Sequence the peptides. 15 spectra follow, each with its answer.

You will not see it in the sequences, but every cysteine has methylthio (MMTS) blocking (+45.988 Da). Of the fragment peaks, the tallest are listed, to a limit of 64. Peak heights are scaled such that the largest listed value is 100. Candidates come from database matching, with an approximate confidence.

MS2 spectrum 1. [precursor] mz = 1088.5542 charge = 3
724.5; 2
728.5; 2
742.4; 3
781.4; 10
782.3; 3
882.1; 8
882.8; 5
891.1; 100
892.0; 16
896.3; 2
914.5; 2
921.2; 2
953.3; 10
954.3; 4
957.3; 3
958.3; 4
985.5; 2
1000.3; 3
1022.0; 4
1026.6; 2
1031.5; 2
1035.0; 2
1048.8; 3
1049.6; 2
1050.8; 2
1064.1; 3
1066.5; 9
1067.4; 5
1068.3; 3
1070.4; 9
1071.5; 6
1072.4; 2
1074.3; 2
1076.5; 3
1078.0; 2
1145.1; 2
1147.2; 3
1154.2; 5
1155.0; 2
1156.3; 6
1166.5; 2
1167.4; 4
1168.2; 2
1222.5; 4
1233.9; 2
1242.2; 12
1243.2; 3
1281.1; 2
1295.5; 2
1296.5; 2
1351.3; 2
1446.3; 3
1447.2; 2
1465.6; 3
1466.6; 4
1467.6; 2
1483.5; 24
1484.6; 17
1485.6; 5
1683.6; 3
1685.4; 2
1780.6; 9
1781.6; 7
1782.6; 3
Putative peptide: LSFTNSGLHKPSTIPPYQQTLGDGSYTPTR (fairly high, 90%)
Identified fragments: b14^2 at 742.4, y7 at 781.4, y7+i at 782.3, y16-18^2 at 882.1, y16^2 at 891.1, y8 at 896.3, y9 at 953.3, y9+i at 954.3, b9 at 957.3, y10 at 1066.5, y21^2 at 1154.2, y11 at 1167.4, y11+i at 1168.2, y22^2 at 1222.5, b23^2 at 1242.2, y12 at 1295.5, y12+i at 1296.5, y25^2 at 1351.3, b27^2 at 1446.3, b14-17 at 1466.6, b14-17+i at 1467.6, b14 at 1483.5, b14+i at 1484.6, y15 at 1683.6, y16 at 1780.6, y16+i at 1781.6

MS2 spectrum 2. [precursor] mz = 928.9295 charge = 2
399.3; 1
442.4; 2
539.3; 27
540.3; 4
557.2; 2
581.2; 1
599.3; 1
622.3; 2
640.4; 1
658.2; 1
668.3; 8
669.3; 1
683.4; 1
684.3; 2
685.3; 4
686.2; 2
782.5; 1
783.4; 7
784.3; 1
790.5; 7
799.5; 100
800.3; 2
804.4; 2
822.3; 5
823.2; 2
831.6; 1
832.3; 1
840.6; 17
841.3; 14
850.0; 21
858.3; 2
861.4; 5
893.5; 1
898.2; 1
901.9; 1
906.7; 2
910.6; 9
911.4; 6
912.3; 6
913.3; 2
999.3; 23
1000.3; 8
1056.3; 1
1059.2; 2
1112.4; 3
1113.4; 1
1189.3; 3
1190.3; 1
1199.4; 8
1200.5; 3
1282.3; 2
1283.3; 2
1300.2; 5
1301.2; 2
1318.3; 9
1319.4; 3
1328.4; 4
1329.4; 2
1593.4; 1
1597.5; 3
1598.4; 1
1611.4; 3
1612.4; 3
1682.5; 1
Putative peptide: ASTPGDESISEDEPPVAR (high, 99%)
Identified fragments: y5 at 539.3, y5+i at 540.3, y6 at 668.3, y6+i at 669.3, y7 at 783.4, y7+i at 784.3, y15-18^2 at 790.5, y15^2 at 799.5, y16^2 at 850.0, y8 at 912.3, y8+i at 913.3, y9 at 999.3, y9+i at 1000.3, y10 at 1112.4, y10+i at 1113.4, b12 at 1189.3, b12+i at 1190.3, y11 at 1199.4, y11+i at 1200.5, b13-18 at 1300.2, b13-18+i at 1301.2, b13 at 1318.3, b13+i at 1319.4, y12 at 1328.4, y12+i at 1329.4, y15 at 1597.5, y15+i at 1598.4, b16 at 1611.4, b16+i at 1612.4

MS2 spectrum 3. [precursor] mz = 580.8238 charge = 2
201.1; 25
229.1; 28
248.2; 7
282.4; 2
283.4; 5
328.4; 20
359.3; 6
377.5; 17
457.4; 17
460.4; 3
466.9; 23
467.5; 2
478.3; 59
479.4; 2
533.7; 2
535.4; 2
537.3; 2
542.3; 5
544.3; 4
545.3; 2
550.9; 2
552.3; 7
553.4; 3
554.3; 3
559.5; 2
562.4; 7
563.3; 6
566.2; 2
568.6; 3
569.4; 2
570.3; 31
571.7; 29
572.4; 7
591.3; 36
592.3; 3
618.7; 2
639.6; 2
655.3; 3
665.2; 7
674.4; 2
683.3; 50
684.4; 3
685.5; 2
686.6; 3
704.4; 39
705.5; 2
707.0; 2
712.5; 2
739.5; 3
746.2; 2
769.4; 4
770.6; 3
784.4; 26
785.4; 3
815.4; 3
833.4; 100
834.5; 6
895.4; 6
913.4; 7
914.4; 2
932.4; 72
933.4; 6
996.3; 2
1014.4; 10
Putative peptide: DLVELITETK (high, 99%)
Identified fragments: a2 at 201.1, b2 at 229.1, y2 at 248.2, b3 at 328.4, y3 at 377.5, b4 at 457.4, y8^2 at 466.9, y4 at 478.3, y4+i at 479.4, a5 at 542.3, b5-18 at 552.3, b5-18+i at 553.4, b5 at 570.3, parent-18^2 at 571.7, y5 at 591.3, y5+i at 592.3, b6 at 683.3, b6+i at 684.4, y6 at 704.4, y6+i at 705.5, b7 at 784.4, b7+i at 785.4, y7-18 at 815.4, y7 at 833.4, y7+i at 834.5, b8-18 at 895.4, b8 at 913.4, y8 at 932.4, y8+i at 933.4, b9 at 1014.4

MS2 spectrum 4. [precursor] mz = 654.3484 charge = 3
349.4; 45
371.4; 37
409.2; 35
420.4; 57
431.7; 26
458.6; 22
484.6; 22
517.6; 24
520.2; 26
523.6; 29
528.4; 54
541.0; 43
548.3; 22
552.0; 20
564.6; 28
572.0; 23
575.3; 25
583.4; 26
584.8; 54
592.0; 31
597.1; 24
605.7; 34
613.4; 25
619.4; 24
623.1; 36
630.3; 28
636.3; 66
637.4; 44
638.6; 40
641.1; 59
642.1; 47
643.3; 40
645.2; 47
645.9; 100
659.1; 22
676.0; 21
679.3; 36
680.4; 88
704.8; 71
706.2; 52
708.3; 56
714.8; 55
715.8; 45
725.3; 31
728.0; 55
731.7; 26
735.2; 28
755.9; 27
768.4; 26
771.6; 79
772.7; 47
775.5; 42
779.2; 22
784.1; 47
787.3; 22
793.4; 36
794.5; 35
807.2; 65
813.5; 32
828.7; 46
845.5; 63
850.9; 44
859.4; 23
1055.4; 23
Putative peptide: MAAPEEIAELILFLASDK (fairly high, 90%)
Identified fragments: y3 at 349.4, b4 at 371.4, y4 at 420.4, b10^2 at 528.4, y10^2 at 575.3, b11^2 at 584.8, y6 at 680.4, y13^2 at 731.7, b14^2 at 771.6, y7 at 793.4, b15^2 at 807.2, b8 at 813.5, b16^2 at 850.9

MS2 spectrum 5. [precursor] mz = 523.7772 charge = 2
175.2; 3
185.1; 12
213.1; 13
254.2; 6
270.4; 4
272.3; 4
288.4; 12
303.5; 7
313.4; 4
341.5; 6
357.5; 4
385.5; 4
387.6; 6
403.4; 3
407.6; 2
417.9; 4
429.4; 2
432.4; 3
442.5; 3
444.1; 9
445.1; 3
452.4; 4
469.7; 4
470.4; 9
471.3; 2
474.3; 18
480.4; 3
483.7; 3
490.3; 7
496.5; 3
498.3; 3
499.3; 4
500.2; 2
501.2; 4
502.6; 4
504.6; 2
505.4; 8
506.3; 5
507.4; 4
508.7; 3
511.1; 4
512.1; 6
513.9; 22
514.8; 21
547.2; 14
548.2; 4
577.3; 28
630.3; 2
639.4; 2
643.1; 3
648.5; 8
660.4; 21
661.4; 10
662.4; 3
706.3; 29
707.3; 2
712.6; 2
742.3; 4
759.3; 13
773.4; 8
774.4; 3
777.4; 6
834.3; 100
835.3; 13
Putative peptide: VLGAESSDLR (high, 99%)
Identified fragments: y1 at 175.2, a2 at 185.1, b2 at 213.1, b5 at 470.4, b5+i at 471.3, y9^2 at 474.3, y4 at 490.3, y5 at 577.3, y6 at 706.3, y6+i at 707.3, b8 at 759.3, y7 at 777.4, y8 at 834.3, y8+i at 835.3

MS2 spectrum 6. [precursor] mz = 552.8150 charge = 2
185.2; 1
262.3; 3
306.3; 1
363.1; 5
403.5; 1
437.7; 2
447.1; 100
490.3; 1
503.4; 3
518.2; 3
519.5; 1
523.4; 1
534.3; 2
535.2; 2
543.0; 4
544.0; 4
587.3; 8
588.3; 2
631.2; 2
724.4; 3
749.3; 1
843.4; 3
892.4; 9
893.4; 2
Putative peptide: VLPAHPVESR (fairly high, 90%)
Identified fragments: a2 at 185.2, y2 at 262.3, y8-18^2 at 437.7, y8^2 at 447.1, y9^2 at 503.4, b5 at 518.2, y5 at 587.3, y5+i at 588.3, y6 at 724.4, b8 at 843.4, y8 at 892.4, y8+i at 893.4

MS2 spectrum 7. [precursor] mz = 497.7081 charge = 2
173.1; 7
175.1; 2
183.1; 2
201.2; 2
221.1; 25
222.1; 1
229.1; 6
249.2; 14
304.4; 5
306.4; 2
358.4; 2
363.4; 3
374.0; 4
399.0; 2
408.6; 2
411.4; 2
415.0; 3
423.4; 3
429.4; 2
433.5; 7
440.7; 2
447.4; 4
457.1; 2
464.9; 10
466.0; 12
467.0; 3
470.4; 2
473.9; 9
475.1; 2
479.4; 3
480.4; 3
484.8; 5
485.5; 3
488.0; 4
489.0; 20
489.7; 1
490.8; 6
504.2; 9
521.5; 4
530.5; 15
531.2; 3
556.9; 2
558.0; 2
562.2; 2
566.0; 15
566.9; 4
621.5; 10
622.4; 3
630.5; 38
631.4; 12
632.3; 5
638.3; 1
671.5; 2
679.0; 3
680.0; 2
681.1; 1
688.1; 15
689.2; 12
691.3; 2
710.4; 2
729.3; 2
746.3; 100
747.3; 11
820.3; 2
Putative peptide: CVGGQAEER (high, 99%)
Identified fragments: a2 at 221.1, b2 at 249.2, parent-18^2 at 489.0, y4 at 504.2, b6 at 562.2, b7 at 691.3, y7 at 746.3, y7+i at 747.3

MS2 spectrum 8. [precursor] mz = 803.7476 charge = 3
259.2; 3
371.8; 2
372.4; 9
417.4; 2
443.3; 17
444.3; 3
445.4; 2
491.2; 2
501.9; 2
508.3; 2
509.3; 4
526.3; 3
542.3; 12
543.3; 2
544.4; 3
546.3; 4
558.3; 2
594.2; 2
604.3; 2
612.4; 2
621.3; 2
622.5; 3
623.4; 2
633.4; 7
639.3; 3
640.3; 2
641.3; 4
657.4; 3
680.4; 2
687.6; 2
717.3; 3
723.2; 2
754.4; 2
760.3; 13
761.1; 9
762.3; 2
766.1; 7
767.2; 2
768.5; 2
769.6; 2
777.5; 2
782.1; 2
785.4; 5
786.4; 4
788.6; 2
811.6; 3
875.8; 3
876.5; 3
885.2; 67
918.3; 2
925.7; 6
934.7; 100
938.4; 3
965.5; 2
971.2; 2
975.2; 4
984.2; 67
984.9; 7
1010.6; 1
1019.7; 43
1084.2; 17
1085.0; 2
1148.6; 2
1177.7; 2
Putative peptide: [+42.0106]-AEEAVVFTFEEIKQLTDNKR (high, 99%)
Identified fragments: y3 at 417.4, b4 at 443.3, b4+i at 444.3, b5 at 542.3, b5+i at 543.3, y5 at 633.4, b6 at 641.3, b13^2 at 768.5, y13^2 at 811.6, y14^2 at 885.2, y15^2 at 934.7, y16^2 at 984.2, y17^2 at 1019.7, y18^2 at 1084.2

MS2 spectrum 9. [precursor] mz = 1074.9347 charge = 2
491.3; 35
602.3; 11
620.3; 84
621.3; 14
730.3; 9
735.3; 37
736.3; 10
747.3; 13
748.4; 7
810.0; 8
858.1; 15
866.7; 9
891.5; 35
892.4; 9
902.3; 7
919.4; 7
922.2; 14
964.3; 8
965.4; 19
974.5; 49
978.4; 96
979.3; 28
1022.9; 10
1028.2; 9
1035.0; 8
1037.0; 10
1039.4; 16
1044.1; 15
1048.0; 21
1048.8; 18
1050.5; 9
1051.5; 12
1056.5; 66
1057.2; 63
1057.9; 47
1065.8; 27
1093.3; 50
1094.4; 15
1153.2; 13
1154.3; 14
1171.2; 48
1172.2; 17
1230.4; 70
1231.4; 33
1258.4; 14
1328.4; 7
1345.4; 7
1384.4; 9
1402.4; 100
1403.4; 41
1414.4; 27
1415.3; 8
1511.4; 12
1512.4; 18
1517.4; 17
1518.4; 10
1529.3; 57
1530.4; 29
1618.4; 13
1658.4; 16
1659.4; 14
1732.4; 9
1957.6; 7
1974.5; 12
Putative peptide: SNSQNTDGDHDSGVDESTQR (high, 99%)
Identified fragments: y4 at 491.3, y5 at 620.3, y5+i at 621.3, b7-17 at 730.3, y6 at 735.3, y6+i at 736.3, b7 at 747.3, b7+i at 748.4, y15^2 at 810.0, y16^2 at 866.7, y8 at 891.5, y8+i at 892.4, b9-17 at 902.3, b9 at 919.4, y18-18^2 at 965.4, y18^2 at 974.5, y9 at 978.4, y9+i at 979.3, b10 at 1056.5, parent-18^2 at 1065.8, y10 at 1093.3, y10+i at 1094.4, b11-18 at 1153.2, b11-17 at 1154.3, b11 at 1171.2, b11+i at 1172.2, y11 at 1230.4, y11+i at 1231.4, b12 at 1258.4, y12-17 at 1328.4, y12 at 1345.4, y13-18 at 1384.4, y13 at 1402.4, y13+i at 1403.4, b14 at 1414.4, b14+i at 1415.3, b15-18 at 1511.4, b15-17 at 1512.4, y14 at 1517.4, y14+i at 1518.4, b15 at 1529.3, b15+i at 1530.4, y15 at 1618.4, b16 at 1658.4, b16+i at 1659.4, y16 at 1732.4, b19-17 at 1957.6, b19 at 1974.5

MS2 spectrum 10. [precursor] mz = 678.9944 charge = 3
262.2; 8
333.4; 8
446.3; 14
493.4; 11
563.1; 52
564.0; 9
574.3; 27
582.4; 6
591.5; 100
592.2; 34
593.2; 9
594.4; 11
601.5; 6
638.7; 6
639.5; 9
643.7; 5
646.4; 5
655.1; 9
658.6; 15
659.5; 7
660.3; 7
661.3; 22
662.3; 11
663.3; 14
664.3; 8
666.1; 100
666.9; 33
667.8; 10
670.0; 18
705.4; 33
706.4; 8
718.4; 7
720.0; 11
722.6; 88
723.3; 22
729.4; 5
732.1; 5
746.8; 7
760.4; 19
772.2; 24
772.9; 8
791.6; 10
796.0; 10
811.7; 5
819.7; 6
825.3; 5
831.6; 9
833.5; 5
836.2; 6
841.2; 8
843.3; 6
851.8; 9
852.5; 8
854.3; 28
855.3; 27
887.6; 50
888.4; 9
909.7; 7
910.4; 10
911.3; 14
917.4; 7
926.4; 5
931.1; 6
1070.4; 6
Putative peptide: SEFEVLCGPPVAWQIASR (high, 99%)
Identified fragments: y2 at 262.2, y4 at 446.3, y10^2 at 563.1, y5 at 574.3, y11-18^2 at 582.4, y11^2 at 591.5, b5 at 592.2, b5+i at 593.2, y12^2 at 666.1, b6 at 705.4, b6+i at 706.4, y13^2 at 722.6, y6 at 760.4, y14^2 at 772.2, y7 at 831.6, b15^2 at 851.8, b7 at 854.3, b16^2 at 887.6, y16^2 at 910.4, b8 at 911.3, b17^2 at 931.1

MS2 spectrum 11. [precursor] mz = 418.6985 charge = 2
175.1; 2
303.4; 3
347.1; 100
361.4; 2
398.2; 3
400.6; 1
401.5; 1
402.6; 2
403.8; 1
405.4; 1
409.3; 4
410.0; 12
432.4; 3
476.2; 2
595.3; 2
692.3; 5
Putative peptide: GSPYAADR (high, 99%)
Identified fragments: y1 at 175.1, y6^2 at 347.1, y3 at 361.4, parent-18^2 at 410.0, y4 at 432.4, b5 at 476.2, y6 at 692.3

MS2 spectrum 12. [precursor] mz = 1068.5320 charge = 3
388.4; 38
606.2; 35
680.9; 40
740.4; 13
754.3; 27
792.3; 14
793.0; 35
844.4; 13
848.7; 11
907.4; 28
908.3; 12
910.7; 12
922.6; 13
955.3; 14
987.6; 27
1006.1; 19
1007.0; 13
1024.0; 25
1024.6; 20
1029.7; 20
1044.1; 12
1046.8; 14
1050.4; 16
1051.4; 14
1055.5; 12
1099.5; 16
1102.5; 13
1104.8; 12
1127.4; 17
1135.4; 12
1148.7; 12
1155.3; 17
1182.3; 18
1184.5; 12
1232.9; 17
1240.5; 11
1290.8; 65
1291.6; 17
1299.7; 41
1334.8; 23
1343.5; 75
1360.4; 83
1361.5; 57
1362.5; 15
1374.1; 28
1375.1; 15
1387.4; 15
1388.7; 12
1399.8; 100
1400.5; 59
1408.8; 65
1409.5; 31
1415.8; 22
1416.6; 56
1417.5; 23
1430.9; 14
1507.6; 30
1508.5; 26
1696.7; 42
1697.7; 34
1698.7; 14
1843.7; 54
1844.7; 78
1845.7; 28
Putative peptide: VMILPSVTDEQIQELFPEGAVDSVSMPSGK (fairly high, 90%)
Identified fragments: y4 at 388.4, y6 at 606.2, y14^2 at 680.9, b7 at 740.4, y15^2 at 754.3, y8 at 792.3, b15^2 at 848.7, y9 at 907.4, y9+i at 908.3, b16^2 at 922.6, y10 at 1006.1, y10+i at 1007.0, b20^2 at 1099.5, y22^2 at 1182.3, y23^2 at 1232.9, b24-18^2 at 1290.8, b24^2 at 1299.7, b25^2 or y14-17 at 1343.5, y14 at 1360.4, y14+i at 1361.5, y26^2 at 1374.1, b26-18^2 at 1399.8, b26^2 at 1408.8, y27^2 at 1430.9, y15 at 1507.6, y15+i at 1508.5, b15 at 1696.7, b15+i at 1697.7, b16 at 1843.7

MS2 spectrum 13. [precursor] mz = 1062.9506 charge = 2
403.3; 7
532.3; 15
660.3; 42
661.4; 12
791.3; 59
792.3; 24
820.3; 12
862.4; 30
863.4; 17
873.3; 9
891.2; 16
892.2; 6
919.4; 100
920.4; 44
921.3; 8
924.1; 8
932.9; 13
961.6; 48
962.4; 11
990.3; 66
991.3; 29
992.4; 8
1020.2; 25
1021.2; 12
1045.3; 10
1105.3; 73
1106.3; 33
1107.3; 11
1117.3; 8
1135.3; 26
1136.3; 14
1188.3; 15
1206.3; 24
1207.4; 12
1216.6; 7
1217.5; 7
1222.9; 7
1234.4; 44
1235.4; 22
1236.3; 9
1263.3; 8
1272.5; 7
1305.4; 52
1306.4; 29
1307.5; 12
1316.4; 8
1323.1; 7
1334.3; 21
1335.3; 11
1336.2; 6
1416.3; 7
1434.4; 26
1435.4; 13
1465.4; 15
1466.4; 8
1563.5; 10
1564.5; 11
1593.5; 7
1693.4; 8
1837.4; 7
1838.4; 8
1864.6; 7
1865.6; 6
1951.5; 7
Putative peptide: FIGDEEEAEDAGAMQEDLR (high, 99%)
Identified fragments: y3 at 403.3, y4 at 532.3, y5 at 660.3, y5+i at 661.4, y6 at 791.3, y6+i at 792.3, b7 at 820.3, y7 at 862.4, y7+i at 863.4, b8-18 at 873.3, b8 at 891.2, b8+i at 892.2, y8 at 919.4, y8+i at 920.4, y17^2 at 932.9, y9 at 990.3, y9+i at 991.3, b9 at 1020.2, b9+i at 1021.2, y10 at 1105.3, y10+i at 1106.3, b10-18 at 1117.3, b10 at 1135.3, b10+i at 1136.3, b11-18 at 1188.3, b11 at 1206.3, b11+i at 1207.4, y11-18 at 1216.6, y11-17 at 1217.5, y11 at 1234.4, y11+i at 1235.4, b12 at 1263.3, y12 at 1305.4, y12+i at 1306.4, b13-18 at 1316.4, b13 at 1334.3, b13+i at 1335.3, y13-18 at 1416.3, y13 at 1434.4, y13+i at 1435.4, b14 at 1465.4, b14+i at 1466.4, y14 at 1563.5, y14+i at 1564.5, b15 at 1593.5, b17 at 1837.4, b17+i at 1838.4, y17 at 1864.6, y17+i at 1865.6

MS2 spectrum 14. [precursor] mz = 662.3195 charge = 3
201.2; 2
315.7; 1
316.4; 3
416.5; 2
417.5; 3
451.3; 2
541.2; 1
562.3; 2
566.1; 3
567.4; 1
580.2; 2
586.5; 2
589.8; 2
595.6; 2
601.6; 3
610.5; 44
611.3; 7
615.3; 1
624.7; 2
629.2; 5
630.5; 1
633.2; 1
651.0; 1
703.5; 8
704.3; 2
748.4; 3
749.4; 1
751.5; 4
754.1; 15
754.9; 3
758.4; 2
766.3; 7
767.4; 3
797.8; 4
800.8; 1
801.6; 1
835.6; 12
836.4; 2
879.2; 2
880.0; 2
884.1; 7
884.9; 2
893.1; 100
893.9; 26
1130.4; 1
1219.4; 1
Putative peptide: TVDYTADPHNGFNAVVHK (fairly high, 90%)
Identified fragments: a4 at 451.3, y11^2 at 610.5, y13^2 at 703.5, b7-18 at 748.4, b7-18+i at 749.4, y14^2 at 754.1, b7 at 766.3, b7+i at 767.4, y15^2 at 835.6, y16-18^2 at 884.1, y16^2 at 893.1

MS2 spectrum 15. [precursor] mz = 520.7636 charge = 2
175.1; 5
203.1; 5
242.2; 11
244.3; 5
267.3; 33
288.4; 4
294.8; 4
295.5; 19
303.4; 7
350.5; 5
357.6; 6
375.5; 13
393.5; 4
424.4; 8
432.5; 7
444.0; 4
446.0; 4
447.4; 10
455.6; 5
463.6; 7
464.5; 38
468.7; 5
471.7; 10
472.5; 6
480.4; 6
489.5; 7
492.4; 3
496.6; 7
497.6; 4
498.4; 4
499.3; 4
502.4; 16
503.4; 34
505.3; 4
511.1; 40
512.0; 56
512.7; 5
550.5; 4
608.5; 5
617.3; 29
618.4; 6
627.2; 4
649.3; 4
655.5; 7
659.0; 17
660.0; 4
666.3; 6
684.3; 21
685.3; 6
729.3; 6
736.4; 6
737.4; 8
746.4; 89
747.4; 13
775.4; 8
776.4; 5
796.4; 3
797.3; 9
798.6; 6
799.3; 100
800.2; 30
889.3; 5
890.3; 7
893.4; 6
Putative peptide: FFENQSIR (high, 99%)
Identified fragments: y1 at 175.1, a2 at 267.3, y2 at 288.4, b2 at 295.5, y3 at 375.5, b3 at 424.4, y7^2 at 447.4, y4 at 503.4, parent-18^2 at 512.0, y5 at 617.3, y5+i at 618.4, b5-17 at 649.3, b5 at 666.3, b6-17 at 736.4, y6 at 746.4, y6+i at 747.4

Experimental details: The sample was prepared from Bemisia tabaci. Experimental condition: material: whole adult insects; medium: cotton seedlings. enzyme=trypsin. Mass spectrometer: LTQ Orbitrap Velos. MS2 resolution: low (0.5 m/z tolerance).